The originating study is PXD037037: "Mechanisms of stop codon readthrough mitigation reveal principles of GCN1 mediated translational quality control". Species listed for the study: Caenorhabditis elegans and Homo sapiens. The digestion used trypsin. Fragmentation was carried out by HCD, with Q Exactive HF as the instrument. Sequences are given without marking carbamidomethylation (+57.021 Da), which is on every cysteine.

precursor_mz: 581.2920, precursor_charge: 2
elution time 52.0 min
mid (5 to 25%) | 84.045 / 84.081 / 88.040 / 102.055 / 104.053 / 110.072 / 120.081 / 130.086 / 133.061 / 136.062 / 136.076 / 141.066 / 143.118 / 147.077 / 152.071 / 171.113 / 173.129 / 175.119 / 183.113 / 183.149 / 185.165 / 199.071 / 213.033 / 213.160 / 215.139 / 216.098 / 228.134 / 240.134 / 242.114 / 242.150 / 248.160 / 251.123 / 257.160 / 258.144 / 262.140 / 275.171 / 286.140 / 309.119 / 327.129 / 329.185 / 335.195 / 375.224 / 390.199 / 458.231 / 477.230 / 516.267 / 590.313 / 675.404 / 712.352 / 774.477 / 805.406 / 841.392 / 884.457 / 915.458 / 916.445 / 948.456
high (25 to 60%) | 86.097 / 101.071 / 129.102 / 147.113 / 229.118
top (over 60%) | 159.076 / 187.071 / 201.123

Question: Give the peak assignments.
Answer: 147.113 -> y1+ +K; 275.171 -> y2+ +Q; 390.199 -> y3+ +D; 477.230 -> y4+ +S; 590.313 -> y5+ +L; 805.406 -> y7+ +SQ; 229.118 -> b2+ +DL; 129.102 -> y1-H2O+; 130.086 -> y1-NH3+; 257.160 -> y2-H2O+; 258.144 -> y2-NH3+; 915.458 -> y8-H2O+; 916.445 -> y8-NH3+; 458.231 -> y8-H2O++; 88.040 -> a1+; 201.123 -> a2+; 329.185 -> a3+; 84.045 -> immonium Q-NH3; 84.081 -> immonium K-NH3; 86.097 -> immonium L/I; 101.071 -> immonium Q

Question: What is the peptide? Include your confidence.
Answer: DLQSQLSDQK (0.99)

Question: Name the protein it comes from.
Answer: Golgin-84 (golg-5, P90970, Caenorhabditis elegans), residues 327 to 336.